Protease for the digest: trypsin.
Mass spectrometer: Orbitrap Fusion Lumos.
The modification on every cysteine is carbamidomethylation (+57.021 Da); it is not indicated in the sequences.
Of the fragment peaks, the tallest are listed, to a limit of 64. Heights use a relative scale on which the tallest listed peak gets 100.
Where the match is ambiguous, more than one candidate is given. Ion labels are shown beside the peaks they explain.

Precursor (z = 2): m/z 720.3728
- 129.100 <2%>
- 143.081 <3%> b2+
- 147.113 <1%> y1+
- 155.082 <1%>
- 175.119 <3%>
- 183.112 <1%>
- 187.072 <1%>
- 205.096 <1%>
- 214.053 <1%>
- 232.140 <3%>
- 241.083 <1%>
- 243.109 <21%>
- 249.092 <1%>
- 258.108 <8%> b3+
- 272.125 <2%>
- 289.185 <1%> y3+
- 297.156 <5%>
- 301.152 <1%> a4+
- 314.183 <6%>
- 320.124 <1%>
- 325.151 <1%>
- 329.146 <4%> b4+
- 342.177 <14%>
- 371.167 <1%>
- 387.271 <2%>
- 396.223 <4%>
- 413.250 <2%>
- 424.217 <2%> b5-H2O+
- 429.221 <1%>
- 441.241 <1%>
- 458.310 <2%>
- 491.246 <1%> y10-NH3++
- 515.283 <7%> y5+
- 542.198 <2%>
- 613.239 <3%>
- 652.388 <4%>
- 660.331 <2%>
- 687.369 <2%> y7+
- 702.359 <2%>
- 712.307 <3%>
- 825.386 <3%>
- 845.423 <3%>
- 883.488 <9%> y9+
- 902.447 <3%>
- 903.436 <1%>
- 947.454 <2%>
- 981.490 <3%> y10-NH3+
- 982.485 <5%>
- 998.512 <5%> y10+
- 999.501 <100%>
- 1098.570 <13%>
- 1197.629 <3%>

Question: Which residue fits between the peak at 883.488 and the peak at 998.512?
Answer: Here the gap is 115.024, a match for aspartate (D) with its residue mass of 115.027.

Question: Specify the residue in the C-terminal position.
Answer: Lysine (K).

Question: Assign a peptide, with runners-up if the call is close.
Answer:
* AADAIDPVATPEAAK, probability 99%

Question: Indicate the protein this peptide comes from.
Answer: Vitellogenin domain-containing protein (g.24574, A0A1B6F8A2, Cuerna arida), residues 249 to 263.